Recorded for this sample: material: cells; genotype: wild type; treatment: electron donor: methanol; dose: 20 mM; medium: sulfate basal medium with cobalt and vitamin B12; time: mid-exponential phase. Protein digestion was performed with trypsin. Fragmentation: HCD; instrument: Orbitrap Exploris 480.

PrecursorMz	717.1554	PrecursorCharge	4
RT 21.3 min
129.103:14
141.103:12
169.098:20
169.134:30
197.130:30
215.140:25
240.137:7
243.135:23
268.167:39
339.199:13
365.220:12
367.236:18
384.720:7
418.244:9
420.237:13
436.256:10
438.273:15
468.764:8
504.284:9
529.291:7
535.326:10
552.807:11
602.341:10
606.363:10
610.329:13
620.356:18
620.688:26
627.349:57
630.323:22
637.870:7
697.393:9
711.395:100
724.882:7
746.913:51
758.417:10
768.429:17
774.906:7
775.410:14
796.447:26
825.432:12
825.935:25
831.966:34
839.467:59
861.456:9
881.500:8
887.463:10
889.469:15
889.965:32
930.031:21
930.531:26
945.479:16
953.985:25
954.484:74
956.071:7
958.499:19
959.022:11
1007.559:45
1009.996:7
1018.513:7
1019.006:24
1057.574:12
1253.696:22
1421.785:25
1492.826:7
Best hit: AETKPAVAAPAPVAVAPAPVVAEKPDATAR (confidence 0.99)
Mods: none; Molecular formula: C128H213N35O39; Monoisotopic mass: 2864.5760 Da; Precursor mass error: +5.8 ppm; Protein: Peptidoglycan-binding protein (C3Y92_01595, A0A4P6HG23); Neutral mass: 2864.592 Da
Peak assignments: 418.244 y4, 630.323 y6, 758.417 y7, 887.463 y8, 958.499 y9, 1057.574 y10, 529.291 y10(2+), 1253.696 y12, 627.349 y12(2+), 1421.785 y14, 711.395 y14(2+), 1492.826 y15, 746.913 y15(2+), 796.447 y16(2+), 831.966 y17(2+), 881.500 y18(2+), 930.031 y19(2+), 620.356 y19(3+), 697.393 b7, 768.429 b8, 384.720 b8(2+), 839.467 b9, 420.237 b9(2+), 468.764 b10(2+), 1007.559 b11, 504.284 b11(2+), 552.807 b12(2+), 602.341 b13(2+), 637.870 b14(2+), 141.103 int. PA-CO, 169.098 int. PA, 169.134 int. PV-CO, 197.130 int. PV, 240.137 int. AAP, 268.167 int. PAV, 365.220 int. PAPV, 367.236 int. PVAV, 436.256 int. PAPVA, 438.273 int. PVAVA, 535.326 int. PAPVAV, 620.688 y19(3+) isotope, 930.531 y19(2+) isotope